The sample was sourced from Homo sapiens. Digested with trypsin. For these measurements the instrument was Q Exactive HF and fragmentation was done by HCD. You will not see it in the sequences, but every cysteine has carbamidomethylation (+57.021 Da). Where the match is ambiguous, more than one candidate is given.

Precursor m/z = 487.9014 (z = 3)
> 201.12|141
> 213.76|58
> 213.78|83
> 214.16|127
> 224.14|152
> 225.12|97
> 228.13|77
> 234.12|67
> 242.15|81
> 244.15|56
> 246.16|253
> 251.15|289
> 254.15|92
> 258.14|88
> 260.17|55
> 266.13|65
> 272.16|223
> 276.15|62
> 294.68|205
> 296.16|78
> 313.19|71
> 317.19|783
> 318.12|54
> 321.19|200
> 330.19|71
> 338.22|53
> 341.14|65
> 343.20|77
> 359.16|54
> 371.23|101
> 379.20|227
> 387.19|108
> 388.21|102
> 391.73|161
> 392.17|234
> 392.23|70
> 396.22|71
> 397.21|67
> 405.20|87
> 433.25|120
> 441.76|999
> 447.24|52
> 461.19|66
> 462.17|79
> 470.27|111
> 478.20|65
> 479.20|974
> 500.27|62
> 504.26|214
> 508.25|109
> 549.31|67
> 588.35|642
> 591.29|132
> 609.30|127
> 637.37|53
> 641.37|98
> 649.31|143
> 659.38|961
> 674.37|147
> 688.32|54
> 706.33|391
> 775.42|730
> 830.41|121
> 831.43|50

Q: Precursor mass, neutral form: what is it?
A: Subtract 1.00728 from the m/z and multiply the result by 3: 1460.682 Da.

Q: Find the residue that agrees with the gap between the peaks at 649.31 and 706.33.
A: Subtraction gives 57.02, which matches the residue mass of glycine (G) (57.02).

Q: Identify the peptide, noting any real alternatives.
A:
#1 IHQETFGK(ac)SGCR [0.99]

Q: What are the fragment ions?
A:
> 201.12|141 ?
> 213.76|58 ?
> 213.78|83 ?
> 214.16|127 ?
> 224.14|152 ?
> 225.12|97 ?
> 228.13|77 ?
> 234.12|67 ?
> 242.15|81 ?
> 244.15|56 ?
> 246.16|253 ?
> 251.15|289 b2
> 254.15|92 ?
> 258.14|88 ?
> 260.17|55 ?
> 266.13|65 ?
> 272.16|223 ?
> 276.15|62 ?
> 294.68|205 ?
> 296.16|78 ?
> 313.19|71 ?
> 317.19|783 ?
> 318.12|54 y2-NH3
> 321.19|200 ?
> 330.19|71 ?
> 338.22|53 ?
> 341.14|65 QET-H2O internal
> 343.20|77 ?
> 359.16|54 QET internal
> 371.23|101 ?
> 379.20|227 b3
> 387.19|108 ?
> 388.21|102 ?
> 391.73|161 ?
> 392.17|234 y3
> 392.23|70 ?
> 396.22|71 ?
> 397.21|67 ?
> 405.20|87 ?
> 433.25|120 ?
> 441.76|999 ?
> 447.24|52 ?
> 461.19|66 y4-H2O
> 462.17|79 y4-NH3
> 470.27|111 ?
> 478.20|65 ?
> 479.20|974 y4
> 500.27|62 ?
> 504.26|214 ?
> 508.25|109 b4
> 549.31|67 ?
> 588.35|642 ?
> 591.29|132 b5-H2O
> 609.30|127 b5
> 637.37|53 ?
> 641.37|98 ?
> 649.31|143 y5
> 659.38|961 ?
> 674.37|147 ?
> 688.32|54 y6-H2O
> 706.33|391 y6
> 775.42|730 ?
> 830.41|121 ?
> 831.43|50 ?